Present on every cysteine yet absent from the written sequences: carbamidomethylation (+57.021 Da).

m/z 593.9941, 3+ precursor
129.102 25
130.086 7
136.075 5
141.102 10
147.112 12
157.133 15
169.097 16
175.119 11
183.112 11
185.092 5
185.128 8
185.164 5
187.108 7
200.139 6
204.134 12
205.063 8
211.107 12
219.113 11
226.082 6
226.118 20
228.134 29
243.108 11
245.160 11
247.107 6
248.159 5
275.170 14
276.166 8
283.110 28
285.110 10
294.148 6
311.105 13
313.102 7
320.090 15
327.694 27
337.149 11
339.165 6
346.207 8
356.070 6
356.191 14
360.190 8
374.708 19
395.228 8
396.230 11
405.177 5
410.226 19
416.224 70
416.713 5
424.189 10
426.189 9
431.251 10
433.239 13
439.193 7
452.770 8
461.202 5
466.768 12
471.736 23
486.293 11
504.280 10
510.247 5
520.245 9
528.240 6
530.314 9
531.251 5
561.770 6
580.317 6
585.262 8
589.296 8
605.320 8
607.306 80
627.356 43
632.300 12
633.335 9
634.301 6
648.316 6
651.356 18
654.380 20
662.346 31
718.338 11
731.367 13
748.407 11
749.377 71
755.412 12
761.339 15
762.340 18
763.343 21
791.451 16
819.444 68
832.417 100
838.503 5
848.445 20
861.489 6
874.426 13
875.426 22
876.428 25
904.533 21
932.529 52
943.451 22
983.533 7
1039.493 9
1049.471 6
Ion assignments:
  129.102 y1-H2O
  130.086 y1-NH3
  141.102 a2
  147.112 y1
  169.097 b2
  187.108 y2-NH3
  204.134 y2
  275.170 y3
  346.207 y4
  374.708 b8 2+
  396.230 b4
  410.226 b9 2+
  433.239 y5
  466.768 b10 2+
  504.280 y6
  580.317 internal-PARPAS
  605.320 y7
  651.356 b7
  662.346 y8
  731.367 y9-H2O
  748.407 b8
  749.377 y9
  791.451 a9
  819.444 b9
  848.445 y10
  904.533 a10
  932.529 b10
Putative peptide: APARPASPALVSGTASAAGK - 99%
Elemental formula: C76H130N24O25
Calculated monoisotopic mass: 1778.9639 Da
Mass error: -1.9 ppm
Intensity explained: 34%
Bond coverage: 15 of 19
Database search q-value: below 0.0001
Species: Mus musculus
Measured neutral mass: 1778.960 Da
Order not shown by the fragments: A1-P2, A3-R4, P5-S7
Likely co-fragmented peptide: LNQPQPDFTK (2+, m/z 594.31): b2 228.134, y2 248.159, b3 356.191, y3 395.228, y5 607.306, y7 832.417

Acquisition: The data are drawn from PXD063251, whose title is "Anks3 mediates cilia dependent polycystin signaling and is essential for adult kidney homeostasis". The material is from Mus musculus. Conditions of this sample: strain: Pkd1 flox/flox; Pax8rtTA; TetOCre; material: primary kidney cell culture; extract: anti-Anks3 immunoprecipitate, 75 kDa gel band. The digest was prepared with trypsin. For these measurements the instrument was Q Exactive Plus.